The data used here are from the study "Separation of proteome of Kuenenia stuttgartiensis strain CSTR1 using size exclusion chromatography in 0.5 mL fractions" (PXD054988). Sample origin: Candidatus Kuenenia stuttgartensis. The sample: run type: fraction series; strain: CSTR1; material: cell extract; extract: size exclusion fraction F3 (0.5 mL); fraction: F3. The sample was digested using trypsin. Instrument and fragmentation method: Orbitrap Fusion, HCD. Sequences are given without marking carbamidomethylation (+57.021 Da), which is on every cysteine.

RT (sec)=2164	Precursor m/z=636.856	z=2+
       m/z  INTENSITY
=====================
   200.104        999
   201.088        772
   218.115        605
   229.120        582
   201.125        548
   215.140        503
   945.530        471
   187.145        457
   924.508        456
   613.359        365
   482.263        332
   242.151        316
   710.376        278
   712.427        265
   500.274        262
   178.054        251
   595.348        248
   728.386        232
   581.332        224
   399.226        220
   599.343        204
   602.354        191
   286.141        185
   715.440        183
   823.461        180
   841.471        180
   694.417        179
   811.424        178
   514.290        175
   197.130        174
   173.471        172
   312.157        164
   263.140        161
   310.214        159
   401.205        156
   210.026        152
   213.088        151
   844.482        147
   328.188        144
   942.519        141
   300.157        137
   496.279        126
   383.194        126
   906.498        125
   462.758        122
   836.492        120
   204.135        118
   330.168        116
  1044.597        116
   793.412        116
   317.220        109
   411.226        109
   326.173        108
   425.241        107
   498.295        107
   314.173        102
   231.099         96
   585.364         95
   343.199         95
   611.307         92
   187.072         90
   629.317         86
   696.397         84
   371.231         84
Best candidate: DLVTEIGDIIGK
ID confidence: secure
Lower-ranked matches: -
Modifications: none | Formula: C56H97N13O20 | Cleavages seen: 8 of 11 | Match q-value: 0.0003
Ion assignments: 201.125 a2, 204.135 y2, 229.120 b2, 286.141 internal-IGD, 300.157 internal-EIG, 312.157 internal-VTE-H2O, 317.220 y3, 328.188 b3, 330.168 internal-VTE, 399.226 internal-IGDI, 401.205 internal-TEIG, 411.226 b4-H2O, 514.290 y10-NH3^2+, 602.354 y6, 710.376 b7-H2O, 715.440 y7, 728.386 b7, 844.482 y8, 945.530 y9, 1044.597 y10